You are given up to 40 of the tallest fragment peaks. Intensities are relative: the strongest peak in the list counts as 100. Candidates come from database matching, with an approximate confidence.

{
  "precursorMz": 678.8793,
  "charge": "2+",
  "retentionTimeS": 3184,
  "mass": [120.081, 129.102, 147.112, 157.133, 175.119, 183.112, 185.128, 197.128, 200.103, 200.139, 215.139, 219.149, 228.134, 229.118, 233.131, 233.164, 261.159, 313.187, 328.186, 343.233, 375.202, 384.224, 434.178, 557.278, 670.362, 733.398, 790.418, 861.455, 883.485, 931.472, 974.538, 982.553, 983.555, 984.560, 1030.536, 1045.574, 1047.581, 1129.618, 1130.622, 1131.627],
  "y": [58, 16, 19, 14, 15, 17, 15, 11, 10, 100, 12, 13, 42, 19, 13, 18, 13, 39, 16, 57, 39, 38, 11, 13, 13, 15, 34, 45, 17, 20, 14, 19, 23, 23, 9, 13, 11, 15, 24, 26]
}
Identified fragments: 120.081 is imm(F), 129.102 is y1-H2O, 147.112 is y1, 197.128 is internal PV, 200.139 is a2, 228.134 is b2, 229.118 is internal VE, 233.164 is internal LF-CO, 261.159 is internal LF, 343.233 is y3, 375.202 is b3, 670.362 is p-NH3++, 883.485 is y8, 982.553 is y9, 983.555 is y9 isotope, 984.560 is y9 2nd isotope, 1129.618 is y10
ID: NLFVESNPIPVK (0.90)
Modified residues: none
Elemental formula: C63H101N15O18
Monoisotopic mass: 1355.7449 Da
Error: -0.6 ppm
Matched intensity: 53%
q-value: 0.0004
Order not fixed by the main ion series: N1-L2, E5-I9, P10-V11
Likely co-fragmented peptide: ALQAIAGPFSQVR, 2+, precursor 679.38. Ions: 175.119 is y1, 185.128 is b2, 313.187 is b3, 384.224 is b4, 733.398 is y6, 790.418 is y7, 861.455 is y8, 974.538 is y9, 1045.574 is y10

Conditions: Cleavage enzyme: trypsin. MS instrument: Orbitrap Fusion | fragmentation: HCD.